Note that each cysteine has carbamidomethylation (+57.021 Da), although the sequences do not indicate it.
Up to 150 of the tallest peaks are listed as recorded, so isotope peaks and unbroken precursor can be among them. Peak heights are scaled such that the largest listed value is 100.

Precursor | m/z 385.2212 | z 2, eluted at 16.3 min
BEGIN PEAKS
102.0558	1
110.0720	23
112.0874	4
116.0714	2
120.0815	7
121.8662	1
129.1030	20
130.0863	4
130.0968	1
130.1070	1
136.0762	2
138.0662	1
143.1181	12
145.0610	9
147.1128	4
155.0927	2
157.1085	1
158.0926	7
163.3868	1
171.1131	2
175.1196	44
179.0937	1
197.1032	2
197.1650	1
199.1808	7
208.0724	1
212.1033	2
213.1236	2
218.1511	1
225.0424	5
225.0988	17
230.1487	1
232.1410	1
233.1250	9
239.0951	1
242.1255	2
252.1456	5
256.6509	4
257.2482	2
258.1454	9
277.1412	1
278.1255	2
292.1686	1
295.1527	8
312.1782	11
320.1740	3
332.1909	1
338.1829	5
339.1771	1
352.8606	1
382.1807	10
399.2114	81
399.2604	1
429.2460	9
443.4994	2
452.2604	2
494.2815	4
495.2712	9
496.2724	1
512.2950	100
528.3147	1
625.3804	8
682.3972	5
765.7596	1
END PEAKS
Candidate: SGIISHR [very high]
Modified residues: none
Molecular formula: C32H56N12O10
Share of listed intensity explained: 77%
Cleavages seen: 6 of 6
Protein match: Calcium/sodium antiporter (FUT82_07185, A0A0B7GS60)
Location: 314-320
Precursor neutral mass: 768.428 Da
Peaks accounted for:
imm(H): 110.0720
imm(R-NH3): 112.0874
GI-CO internal: 143.1181
b2+: 145.0610
y1-H2O+: 157.1085
y1-NH3+: 158.0926
GI internal: 171.1131
y1+: 175.1196
SH-CO internal: 197.1032
SH internal: 225.0988
a3+: 230.1487
y4++: 256.6509
b3+: 258.1454
y2-NH3+: 295.1527
y2+: 312.1782
ISH-H2O internal: 320.1740
ISH internal: 338.1829
y3-NH3+: 382.1807
y3+: 399.2114
y4-H2O+: 494.2815
y4-NH3+: 495.2712
y4-NH3+ M+1: 496.2724
y4+: 512.2950
y5+: 625.3804
y6+: 682.3972

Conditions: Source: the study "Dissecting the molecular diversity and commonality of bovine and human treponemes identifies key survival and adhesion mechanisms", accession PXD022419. The sample: material: cell pellet. Proteins were cut into peptides with trypsin. Acquired on Q Exactive.